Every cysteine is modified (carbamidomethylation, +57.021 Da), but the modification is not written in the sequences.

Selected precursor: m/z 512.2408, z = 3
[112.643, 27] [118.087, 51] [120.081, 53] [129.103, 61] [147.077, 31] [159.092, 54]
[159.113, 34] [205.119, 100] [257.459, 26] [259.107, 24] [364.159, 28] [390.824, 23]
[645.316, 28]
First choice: KESQPGSGAVEMESV (confidence 0.60)
What each peak is: [(118.087, "y1+"), (205.119, "y2+")]

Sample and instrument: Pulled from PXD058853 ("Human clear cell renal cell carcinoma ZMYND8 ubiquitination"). Sample species: Homo sapiens. Conditions of this sample: strain: HEK293T; material: cell lysate immunoprecipitate; genotype: overexpression of tagged ZMYND8, ubiquitin and SPOP. Digested with trypsin. Analysis was carried out on LTQ Orbitrap Elite. Peaks come from MaxQuant's processed lists, in which most multiply charged fragments are given as 1+.